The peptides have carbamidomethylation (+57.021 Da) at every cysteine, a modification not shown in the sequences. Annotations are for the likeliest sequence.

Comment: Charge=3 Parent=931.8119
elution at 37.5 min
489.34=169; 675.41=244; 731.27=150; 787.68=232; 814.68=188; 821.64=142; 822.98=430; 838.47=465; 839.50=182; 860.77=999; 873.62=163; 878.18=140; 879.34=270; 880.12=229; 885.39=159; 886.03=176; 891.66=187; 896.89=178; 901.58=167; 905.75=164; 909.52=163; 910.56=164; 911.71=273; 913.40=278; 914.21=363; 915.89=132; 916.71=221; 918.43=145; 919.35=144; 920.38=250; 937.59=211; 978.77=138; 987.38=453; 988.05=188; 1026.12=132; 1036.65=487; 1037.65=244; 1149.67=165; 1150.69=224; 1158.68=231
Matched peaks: 489.34 [y4], 675.41 [y6], 838.47 [y7], 937.59 [y8], 1036.65 [y9], 1149.67 [y10], 987.38 [y18++], 860.77 [y23+++], 918.43 [b8], 787.68 [b14++], 822.98 [b15++], 839.50 [y7 13C], 1037.65 [y9 13C]
Candidate peptides:
1. VDSIQYDPNRSANIALVVYADGEKR, 0.90
Mods: none
Mass error: +1.6 ppm
Share of listed intensity explained: 46%
Cleavages seen: 10 of 24
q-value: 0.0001
Measured neutral mass: 2792.414 Da
Residues the ladder does not order: V1-D2, S3-D7, N9-I14, A20-D21, G22-R25

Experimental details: Taxonomy: Staphylococcus aureus. Sample conditions: genotype: wild type; treatment: albumin bait; extract: albumin pull-down. Digestion: trypsin. Fragmentation: CID; instrument: LTQ Orbitrap Elite. Low-resolution MS/MS; allow 0.5 m/z on fragment masses.